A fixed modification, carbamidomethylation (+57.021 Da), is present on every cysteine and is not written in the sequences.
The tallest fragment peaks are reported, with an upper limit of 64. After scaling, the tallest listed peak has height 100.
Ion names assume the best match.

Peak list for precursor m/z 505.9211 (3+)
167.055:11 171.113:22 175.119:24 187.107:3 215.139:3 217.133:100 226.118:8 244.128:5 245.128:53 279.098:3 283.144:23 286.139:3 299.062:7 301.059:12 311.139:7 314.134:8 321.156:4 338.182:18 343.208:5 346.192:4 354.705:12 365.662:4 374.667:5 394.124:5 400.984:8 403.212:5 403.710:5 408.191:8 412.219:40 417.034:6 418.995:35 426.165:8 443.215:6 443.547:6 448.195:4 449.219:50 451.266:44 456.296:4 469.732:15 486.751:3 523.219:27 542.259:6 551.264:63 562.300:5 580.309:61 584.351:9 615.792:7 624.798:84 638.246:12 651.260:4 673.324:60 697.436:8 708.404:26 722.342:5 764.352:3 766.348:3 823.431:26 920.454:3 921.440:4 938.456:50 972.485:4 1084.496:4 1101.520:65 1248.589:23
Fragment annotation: 175.12 y(1) +R, 338.18 y(2) +Y, 451.27 y(3) +L, 580.31 y(4) +E, 708.40 y(5) +K, 354.71 y(5)^2, 823.43 y(6) +D, 412.22 y(6)^2, 938.46 y(7) +D, 469.73 y(7)^2, 1101.52 y(8) +Y, 551.26 y(8)^2, 1248.59 y(9) +F, 624.80 y(9)^2, 673.32 y(10)^2 +P, 449.22 y(10)^3, 171.11 b(2) +GI, 321.16 y(2)-17, 562.30 y(4)-18, 346.19 y(5)-17^2, 403.21 y(6)-18^2, 403.71 y(6)-17^2, 920.45 y(7)-18, 1084.50 y(8)-17, 542.26 y(8)-18^2, 615.79 y(9)-18^2, 217.13 internal PF-28, 244.13 internal DK, 245.13 internal PF, 279.10 internal YD, 283.14 internal FY-28, 311.14 internal FY, 394.12 internal YDD, 408.19 internal PFY, 426.17 internal FYD, 523.22 internal PFYD, 638.25 internal PFYDD
Plausible peptides:
- GIPFYDDKELYR, secure
Mods: none
Elemental formula: C71H102N16O21
Precursor mass error: +0.6 ppm
Intensity explained: 84%
Cleavages seen: 10 of 11
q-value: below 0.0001
Protein: N(4)-bis(aminopropyl)spermidine synthase (bpsA, O67635)
Residues: 102-113
Measured neutral mass: 1514.741 Da
Order taken from the database: G1-I2

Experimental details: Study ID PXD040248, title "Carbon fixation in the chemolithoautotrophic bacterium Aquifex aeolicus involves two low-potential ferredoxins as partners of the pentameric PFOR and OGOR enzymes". The origin of the sample is Aquifex aeolicus. Experimental condition: strain: VF5; material: cells; medium: SME mineral medium with thiosulfate under H2/CO2; time: late exponential phase; extract: total protein extract (5% SDS), S-Trap digestion. Protein cleavage by trypsin. The instrument in this experiment was Q Exactive; ions were fragmented by HCD.